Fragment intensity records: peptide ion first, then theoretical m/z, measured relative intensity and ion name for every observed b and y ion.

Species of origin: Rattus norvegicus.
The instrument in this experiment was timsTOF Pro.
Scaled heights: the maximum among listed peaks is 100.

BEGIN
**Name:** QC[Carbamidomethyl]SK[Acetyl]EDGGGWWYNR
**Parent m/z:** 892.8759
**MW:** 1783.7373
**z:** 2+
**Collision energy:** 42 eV
|m/z|I(rel)|Annotation|
|---:|---:|---:|
|289.096|59.1|b2|
|289.162|87.9|y2|
|376.129|47.7|b3|
|452.225|100.0|y3|
|546.234|72.0|b4|
|638.305|88.6|y4|
|675.277|43.2|b5|
|790.304|51.5|b6|
|824.384|43.2|y5|
|847.325|46.2|b7|
|881.405|81.8|y6|
|938.427|50.0|y7|
|995.448|62.9|y8|
|1110.475|70.5|y9|
|1147.447|16.7|b10|
|1239.518|49.2|y10|
|1333.527|17.4|b11|
|1409.623|22.7|y11|
|1496.655|44.7|y12|
|1610.633|40.9|b13|
END

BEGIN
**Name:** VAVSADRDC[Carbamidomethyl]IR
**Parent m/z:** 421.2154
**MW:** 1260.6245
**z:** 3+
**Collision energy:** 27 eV
|m/z|I(rel)|Annotation|
|---:|---:|---:|
|270.181|46.1|b3|
|360.185|65.0|y5²⁺|
|417.698|72.8|y6²⁺|
|428.250|40.6|b5|
|448.234|31.1|y3|
|453.217|35.0|y7²⁺|
|496.733|56.1|y8²⁺|
|546.267|100.0|y9²⁺|
|563.261|22.2|y4|
|581.785|75.0|y10²⁺|
END

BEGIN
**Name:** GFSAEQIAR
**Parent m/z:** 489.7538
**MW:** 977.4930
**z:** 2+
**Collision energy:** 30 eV
|m/z|I(rel)|Annotation|
|---:|---:|---:|
|246.156|24.3|y2|
|292.129|77.2|b3|
|359.240|36.0|y3|
|487.299|49.3|y4|
|616.341|100.0|y5|
|620.267|26.5|b6|
|687.378|51.5|y6|
|733.352|21.3|b7|
|774.410|80.1|y7|
END

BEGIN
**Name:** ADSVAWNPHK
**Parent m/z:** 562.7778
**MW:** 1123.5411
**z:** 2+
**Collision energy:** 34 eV
|m/z|I(rel)|Annotation|
|---:|---:|---:|
|274.103|60.3|b3|
|284.172|41.6|y2|
|373.172|29.7|b4|
|381.224|49.8|y3|
|444.209|47.9|b5|
|495.267|24.4|y4|
|681.347|62.2|y5|
|752.384|100.0|y6|
|851.452|30.6|y7|
|938.484|26.3|y8|
|1053.511|26.8|y9|
END